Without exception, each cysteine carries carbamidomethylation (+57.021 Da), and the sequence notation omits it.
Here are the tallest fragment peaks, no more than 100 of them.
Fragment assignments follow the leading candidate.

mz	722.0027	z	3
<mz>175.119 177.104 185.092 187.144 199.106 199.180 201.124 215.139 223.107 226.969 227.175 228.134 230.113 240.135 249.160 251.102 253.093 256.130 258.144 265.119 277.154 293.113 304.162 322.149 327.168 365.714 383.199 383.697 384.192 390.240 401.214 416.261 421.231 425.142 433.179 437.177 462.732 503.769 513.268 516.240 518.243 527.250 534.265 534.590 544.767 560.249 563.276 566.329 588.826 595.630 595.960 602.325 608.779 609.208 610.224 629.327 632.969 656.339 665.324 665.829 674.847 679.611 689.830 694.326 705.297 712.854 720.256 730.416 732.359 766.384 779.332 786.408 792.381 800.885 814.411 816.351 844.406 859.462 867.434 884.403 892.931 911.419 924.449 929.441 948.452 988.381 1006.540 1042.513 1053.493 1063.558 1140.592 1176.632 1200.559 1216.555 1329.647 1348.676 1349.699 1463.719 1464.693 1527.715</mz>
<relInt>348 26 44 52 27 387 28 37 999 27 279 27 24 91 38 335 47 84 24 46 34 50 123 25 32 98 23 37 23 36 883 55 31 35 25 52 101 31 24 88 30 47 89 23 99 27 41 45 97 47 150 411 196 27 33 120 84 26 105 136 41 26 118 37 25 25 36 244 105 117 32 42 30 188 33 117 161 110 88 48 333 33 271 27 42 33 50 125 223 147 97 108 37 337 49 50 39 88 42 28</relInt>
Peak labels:
m/z 223.107: a2
m/z 602.325: y5
m/z 175.119: y1
m/z 251.102: b2
m/z 892.931: y16^2
m/z 730.416: y6
m/z 800.885: y14^2
m/z 844.406: y15^2
m/z 1063.558: y9
m/z 859.462: y7
m/z 1176.632: y10
m/z 732.359: y13^2
m/z 365.714: y6^2
m/z 588.826: y10^2
m/z 240.135: int(EK-18)
m/z 1463.719: y13
m/z 416.261: y3
m/z 437.177: b8^2
m/z 293.113: int(YE)
m/z 1348.676: y12
m/z 1006.540: y8
m/z 253.093: int(HD)
m/z 265.119: int(YE-28)
m/z 185.092: int(PS)
m/z 948.452: y17-18^2
m/z 674.847: y12^2
m/z 425.142: int(HDGD)
m/z 421.231: y7-18^2
m/z 503.769: y8^2
m/z 792.381: y14-17^2
m/z 322.149: int(PSH)
m/z 258.144: int(EK)
Peptide candidates: {"SYEPSHDGDLGFEKGEQLR": "high, 99%"}
PTMs: none; Chemical formula: C93H138N26O34; Theoretical neutral mass: 2162.9869 Da; Error: -0.3 ppm; Precursor neutral mass: 2162.986 Da
Another precursor seems to contribute: ILYEGTHLDPER, charge 2, m/z 721.87; its peaks: b2 227.175, y2 304.162, b3 390.240, y3 401.214, y4 516.240, y5 629.327, y6 766.384, b7 814.411, y7 867.434, y8 924.449, b9 1042.513, y9 1053.493, y10 1216.555, y11 1329.647

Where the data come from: Sampled organism(s): Homo sapiens. Fragmentation: HCD.